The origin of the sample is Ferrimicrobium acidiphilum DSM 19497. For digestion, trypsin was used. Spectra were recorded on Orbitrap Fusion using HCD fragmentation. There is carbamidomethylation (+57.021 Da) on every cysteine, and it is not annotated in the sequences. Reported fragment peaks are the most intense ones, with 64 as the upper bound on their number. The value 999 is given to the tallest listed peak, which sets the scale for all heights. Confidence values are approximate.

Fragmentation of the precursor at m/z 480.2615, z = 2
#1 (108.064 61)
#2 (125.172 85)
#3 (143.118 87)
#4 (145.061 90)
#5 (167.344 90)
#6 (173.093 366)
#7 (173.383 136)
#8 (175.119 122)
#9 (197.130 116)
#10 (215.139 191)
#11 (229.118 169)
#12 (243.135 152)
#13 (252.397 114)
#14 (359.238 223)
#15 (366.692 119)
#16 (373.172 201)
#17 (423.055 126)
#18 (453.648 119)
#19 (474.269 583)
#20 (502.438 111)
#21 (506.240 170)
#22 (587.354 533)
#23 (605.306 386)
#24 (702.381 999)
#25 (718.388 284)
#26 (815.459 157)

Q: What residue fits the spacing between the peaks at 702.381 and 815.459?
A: The residue matching the gap of 113.078 is leucine or isoleucine (L/I), residue mass 113.084.

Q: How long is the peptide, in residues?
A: Length: 9 residues.

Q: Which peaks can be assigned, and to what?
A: [(175.119, "y1 +R"), (359.238, "y3 +AL"), (474.269, "y4 +D"), (587.354, "y5 +I"), (702.381, "y6 +D"), (815.459, "y7 +L"), (145.061, "b2 +SG"), (373.172, "b4 +LD"), (229.118, "int LD")]

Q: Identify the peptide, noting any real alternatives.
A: SGLDIDALR (prob. 99%)

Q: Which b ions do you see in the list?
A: b2 and b4.

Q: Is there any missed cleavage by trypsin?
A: None.

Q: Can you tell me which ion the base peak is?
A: The peak at m/z 702.381 is y6: the last 6 residues (DIDALR), charge 1+.

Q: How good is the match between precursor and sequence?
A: Computed m/z 480.2615, giving +0.1 ppm error.